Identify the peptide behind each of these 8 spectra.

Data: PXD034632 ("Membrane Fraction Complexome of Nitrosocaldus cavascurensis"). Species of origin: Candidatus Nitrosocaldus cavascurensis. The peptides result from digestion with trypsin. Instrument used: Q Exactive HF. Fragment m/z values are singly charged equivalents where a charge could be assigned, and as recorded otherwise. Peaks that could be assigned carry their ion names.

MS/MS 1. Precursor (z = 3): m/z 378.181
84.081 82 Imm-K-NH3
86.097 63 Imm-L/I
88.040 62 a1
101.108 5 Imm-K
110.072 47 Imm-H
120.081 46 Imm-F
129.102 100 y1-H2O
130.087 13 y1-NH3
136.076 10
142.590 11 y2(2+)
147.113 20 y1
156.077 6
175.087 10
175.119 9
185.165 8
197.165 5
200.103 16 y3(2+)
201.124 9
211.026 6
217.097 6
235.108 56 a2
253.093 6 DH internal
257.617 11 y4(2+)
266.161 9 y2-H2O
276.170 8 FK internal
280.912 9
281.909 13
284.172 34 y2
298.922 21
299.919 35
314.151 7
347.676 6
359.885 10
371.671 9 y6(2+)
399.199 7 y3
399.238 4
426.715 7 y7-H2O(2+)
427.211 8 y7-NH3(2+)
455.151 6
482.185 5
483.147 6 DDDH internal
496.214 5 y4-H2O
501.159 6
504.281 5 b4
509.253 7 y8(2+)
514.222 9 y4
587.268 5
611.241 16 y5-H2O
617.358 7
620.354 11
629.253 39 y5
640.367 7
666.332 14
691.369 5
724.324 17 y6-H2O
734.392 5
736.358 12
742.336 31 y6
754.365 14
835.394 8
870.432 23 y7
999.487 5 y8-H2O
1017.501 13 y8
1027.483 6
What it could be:
  DFKIDDDHK, almost certain
Theoretical neutral mass: 1131.5197 Da | Protein match: Uncharacterized protein (NCAV_1129, A0A2K5ARQ6)

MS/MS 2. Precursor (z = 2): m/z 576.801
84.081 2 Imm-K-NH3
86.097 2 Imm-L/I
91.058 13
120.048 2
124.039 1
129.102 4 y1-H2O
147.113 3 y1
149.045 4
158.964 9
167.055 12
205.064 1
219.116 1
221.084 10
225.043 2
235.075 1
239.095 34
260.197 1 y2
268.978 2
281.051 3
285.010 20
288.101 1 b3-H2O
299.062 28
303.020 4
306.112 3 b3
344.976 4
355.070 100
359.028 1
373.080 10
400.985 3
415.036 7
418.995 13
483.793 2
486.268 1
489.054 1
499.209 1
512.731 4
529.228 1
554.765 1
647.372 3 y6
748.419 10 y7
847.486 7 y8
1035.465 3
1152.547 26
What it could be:
  ASM[+15.9949]VTSQTALK, highly likely
Theoretical neutral mass: 1151.5856 Da | Protein match: CBS and Zinc Finger C2H2 domain-containing membrane protein (NCAV_1697, A0A2K5AT87)

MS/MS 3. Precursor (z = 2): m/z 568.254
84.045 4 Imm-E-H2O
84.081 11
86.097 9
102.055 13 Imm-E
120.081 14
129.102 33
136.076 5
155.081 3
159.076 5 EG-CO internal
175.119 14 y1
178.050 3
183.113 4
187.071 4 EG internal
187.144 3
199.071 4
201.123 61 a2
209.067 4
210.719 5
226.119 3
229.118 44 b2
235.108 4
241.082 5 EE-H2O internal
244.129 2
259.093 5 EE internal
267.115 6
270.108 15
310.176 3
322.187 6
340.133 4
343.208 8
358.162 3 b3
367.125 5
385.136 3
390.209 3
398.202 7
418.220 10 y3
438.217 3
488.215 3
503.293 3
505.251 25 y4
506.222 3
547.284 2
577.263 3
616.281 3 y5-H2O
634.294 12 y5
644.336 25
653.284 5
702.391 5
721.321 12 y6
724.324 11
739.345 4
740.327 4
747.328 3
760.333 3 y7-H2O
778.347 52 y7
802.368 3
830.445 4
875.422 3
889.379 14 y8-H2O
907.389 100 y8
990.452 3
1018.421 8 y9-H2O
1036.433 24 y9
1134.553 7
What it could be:
  VEEGSESGWR, almost certain
Theoretical neutral mass: 1134.4942 Da | Protein match: DUF432 domain-containing protein (NCAV_1319, A0A2K5AS74)

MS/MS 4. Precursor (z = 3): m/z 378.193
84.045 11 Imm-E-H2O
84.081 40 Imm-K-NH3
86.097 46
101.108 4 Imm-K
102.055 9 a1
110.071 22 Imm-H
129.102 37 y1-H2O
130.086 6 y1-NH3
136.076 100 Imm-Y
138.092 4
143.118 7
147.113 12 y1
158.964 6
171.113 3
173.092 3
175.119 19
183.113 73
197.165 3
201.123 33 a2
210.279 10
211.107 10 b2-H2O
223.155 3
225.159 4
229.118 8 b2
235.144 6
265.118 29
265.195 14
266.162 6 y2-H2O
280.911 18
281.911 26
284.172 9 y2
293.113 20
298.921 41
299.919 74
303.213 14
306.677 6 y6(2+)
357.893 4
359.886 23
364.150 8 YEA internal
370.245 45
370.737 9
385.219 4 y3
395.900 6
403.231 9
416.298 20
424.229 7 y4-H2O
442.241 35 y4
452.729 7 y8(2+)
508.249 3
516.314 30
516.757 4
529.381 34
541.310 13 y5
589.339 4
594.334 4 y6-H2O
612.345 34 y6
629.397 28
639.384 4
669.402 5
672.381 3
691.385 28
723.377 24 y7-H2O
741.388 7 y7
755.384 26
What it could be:
  EVYEAVGTHK, almost certain
Theoretical neutral mass: 1131.5560 Da | Protein match: Putative glycosyltransferase family 2 (NCAV_1082, A0A2K5ARM8)

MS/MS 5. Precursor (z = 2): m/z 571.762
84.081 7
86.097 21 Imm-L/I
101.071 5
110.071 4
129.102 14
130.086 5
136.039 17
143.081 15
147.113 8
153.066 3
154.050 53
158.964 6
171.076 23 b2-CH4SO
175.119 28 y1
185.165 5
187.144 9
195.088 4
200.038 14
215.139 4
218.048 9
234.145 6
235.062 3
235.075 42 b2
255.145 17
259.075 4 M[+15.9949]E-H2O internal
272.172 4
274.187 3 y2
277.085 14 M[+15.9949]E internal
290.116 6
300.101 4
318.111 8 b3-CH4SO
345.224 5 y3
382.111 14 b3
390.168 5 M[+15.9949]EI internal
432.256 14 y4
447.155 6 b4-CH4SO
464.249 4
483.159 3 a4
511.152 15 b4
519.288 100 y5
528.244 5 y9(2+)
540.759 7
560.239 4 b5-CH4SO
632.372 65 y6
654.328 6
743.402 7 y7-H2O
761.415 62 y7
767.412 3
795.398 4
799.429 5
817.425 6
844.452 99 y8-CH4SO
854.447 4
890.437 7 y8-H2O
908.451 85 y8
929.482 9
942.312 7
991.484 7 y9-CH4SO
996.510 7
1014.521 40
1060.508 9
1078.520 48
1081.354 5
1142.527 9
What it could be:
  SM[+15.9949]M[+15.9949]EISSAVR, almost certain
Theoretical neutral mass: 1141.5107 Da | Protein match: K(+)-insensitive pyrophosphate-energized proton pump (hppA, A0A2K5AQX4)

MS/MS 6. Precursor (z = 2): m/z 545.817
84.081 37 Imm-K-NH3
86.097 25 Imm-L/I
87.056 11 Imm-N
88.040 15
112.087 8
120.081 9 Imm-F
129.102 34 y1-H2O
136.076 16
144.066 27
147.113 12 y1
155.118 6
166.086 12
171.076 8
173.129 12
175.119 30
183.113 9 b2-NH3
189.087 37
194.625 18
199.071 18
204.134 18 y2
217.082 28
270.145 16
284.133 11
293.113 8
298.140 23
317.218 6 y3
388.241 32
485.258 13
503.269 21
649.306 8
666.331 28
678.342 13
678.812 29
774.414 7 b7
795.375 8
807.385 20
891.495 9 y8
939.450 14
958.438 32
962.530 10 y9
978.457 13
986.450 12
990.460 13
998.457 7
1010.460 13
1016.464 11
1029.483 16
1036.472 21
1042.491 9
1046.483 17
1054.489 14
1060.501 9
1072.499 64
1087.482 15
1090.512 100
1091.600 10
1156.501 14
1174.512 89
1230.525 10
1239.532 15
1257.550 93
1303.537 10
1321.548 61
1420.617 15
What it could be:
  KAANEIFIGK, highly likely
Theoretical neutral mass: 1089.6182 Da | Protein match: DNA/RNA-binding protein Alba (albA, A0A2K5ART5)

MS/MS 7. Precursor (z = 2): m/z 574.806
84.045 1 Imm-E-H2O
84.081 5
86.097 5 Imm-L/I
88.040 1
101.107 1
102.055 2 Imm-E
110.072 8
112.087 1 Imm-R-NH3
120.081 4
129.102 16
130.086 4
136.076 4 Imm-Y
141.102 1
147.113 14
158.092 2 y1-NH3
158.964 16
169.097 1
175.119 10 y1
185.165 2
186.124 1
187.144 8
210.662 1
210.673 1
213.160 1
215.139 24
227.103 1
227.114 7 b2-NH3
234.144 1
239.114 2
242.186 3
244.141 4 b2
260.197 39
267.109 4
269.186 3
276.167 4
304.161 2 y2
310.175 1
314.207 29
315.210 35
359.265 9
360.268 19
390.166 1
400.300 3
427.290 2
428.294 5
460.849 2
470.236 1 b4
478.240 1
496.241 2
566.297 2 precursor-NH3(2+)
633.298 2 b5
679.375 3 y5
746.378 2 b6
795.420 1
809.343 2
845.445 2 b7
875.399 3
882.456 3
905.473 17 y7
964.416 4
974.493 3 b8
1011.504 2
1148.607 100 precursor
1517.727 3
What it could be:
  SRPEYIVER, highly likely
Theoretical neutral mass: 1147.5986 Da | Protein match: phenylalanine--tRNA ligase (pheS, A0A2K5ASP1)

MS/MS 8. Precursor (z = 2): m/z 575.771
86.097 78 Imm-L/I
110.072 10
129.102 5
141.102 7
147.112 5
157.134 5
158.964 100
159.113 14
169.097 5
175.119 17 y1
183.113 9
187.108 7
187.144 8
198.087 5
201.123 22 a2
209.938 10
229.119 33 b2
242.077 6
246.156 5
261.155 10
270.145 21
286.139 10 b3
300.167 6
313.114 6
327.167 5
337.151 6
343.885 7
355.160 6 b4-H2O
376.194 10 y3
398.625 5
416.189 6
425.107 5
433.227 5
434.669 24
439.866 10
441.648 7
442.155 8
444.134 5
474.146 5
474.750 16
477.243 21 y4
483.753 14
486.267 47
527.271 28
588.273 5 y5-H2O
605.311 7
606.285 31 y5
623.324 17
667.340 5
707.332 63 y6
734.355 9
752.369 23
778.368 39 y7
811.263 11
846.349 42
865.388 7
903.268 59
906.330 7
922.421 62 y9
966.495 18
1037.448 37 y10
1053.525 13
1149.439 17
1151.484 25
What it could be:
  LDGSATETSNR, almost certain
Theoretical neutral mass: 1149.5262 Da | Protein match: Signal peptidase I (NCAV_0292, A0A2K5APB7)